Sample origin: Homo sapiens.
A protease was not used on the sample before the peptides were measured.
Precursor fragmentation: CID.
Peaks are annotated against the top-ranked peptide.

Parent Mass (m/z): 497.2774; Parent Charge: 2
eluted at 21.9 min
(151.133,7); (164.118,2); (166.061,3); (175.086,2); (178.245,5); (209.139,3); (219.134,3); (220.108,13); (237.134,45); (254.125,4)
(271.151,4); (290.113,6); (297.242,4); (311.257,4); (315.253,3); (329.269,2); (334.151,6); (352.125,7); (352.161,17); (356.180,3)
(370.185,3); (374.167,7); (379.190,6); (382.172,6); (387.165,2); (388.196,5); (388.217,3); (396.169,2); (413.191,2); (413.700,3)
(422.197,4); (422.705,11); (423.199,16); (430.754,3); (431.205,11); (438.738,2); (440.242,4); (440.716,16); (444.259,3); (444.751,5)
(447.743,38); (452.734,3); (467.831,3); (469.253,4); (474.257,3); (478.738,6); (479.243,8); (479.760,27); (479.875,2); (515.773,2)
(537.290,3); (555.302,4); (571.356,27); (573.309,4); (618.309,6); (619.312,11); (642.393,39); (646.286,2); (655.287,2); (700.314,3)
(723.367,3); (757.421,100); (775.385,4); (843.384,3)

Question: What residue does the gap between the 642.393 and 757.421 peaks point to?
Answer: Observed difference: 115.028. Matching residue: aspartate (D). Residue mass: 115.027.

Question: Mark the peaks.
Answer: [(219.134, "y2"), (571.356, "y5"), (642.393, "y6"), (757.421, "y7"), (447.743, "y8++"), (237.134, "b2"), (352.161, "b3"), (423.199, "b4"), (388.217, "b7++"), (438.738, "y8-H2O++"), (334.151, "b3-H2O"), (209.139, "a2")]

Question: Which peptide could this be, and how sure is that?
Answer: VHDAPVRSL
Confidence: 0.99
Next best: none

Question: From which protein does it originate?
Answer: Interleukin-1 beta (IL1B, P01584), residues 114 to 122.

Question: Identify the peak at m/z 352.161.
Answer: The m/z 352.161 peak is b3, meaning the first 3 residues (VHD), charge 1+.

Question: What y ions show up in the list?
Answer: y2, y5, y6, y7 and y8.

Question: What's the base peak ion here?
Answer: The signal at m/z 757.421 corresponds to y7, namely the last 7 residues (DAPVRSL), charge 1+.